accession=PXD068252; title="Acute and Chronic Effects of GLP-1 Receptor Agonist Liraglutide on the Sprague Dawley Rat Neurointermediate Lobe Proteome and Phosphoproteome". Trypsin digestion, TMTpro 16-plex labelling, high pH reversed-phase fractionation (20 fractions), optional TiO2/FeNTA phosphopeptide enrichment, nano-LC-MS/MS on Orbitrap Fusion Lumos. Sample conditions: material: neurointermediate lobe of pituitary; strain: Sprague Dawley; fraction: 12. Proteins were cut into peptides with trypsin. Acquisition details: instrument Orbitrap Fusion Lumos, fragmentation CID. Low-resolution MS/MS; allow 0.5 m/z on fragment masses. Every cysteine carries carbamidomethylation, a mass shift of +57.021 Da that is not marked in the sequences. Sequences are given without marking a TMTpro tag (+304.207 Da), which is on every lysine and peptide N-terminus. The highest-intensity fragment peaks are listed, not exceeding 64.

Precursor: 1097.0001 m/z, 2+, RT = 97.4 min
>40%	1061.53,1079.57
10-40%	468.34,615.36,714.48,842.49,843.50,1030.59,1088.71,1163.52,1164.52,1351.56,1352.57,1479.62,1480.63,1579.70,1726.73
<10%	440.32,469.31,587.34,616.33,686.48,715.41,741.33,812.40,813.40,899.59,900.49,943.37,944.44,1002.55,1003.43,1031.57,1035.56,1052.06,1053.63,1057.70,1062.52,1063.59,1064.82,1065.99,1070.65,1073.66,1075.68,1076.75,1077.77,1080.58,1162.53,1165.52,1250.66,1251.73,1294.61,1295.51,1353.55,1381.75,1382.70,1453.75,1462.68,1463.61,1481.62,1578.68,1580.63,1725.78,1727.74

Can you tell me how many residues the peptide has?
Peptide length = 16 residues.

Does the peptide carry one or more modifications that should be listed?
No, none.

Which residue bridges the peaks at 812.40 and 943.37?
Between the peaks lies a gap of 130.97, matching methionine (M), for which the residue mass is 131.04.

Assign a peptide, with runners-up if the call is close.
#1 YFVQGMGYMASSCMTR [firm, 99%]

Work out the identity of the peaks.
842.49 [b4], 615.36 [b2], 468.34 [b1], 1351.56 [y12], 714.48 [b3], 1163.52 [y10], 1479.62 [y13], 1030.59 [b6], 843.50 [b4 isotope], 616.33 [b2 isotope], 1031.57 [b6 isotope], 741.33 [y6], 1463.61 [y13-NH3 isotope], 440.32 [a1], 899.59 [b5], 1462.68 [y13-NH3], 943.37 [y8], 812.40 [y7], 1250.66 [b8], 1382.70 [b9 isotope], 1381.75 [b9], 469.31 [b1 isotope], 1578.68 [y14], 900.49 [b5 isotope], 1725.78 [y15], 1070.65 [b7-NH3], 587.34 [a2], 686.48 [a3], 1002.55 [a6], 1294.61 [y11]

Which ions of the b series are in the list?
b1, b2, b3, b4, b5, b6, b8 and b9.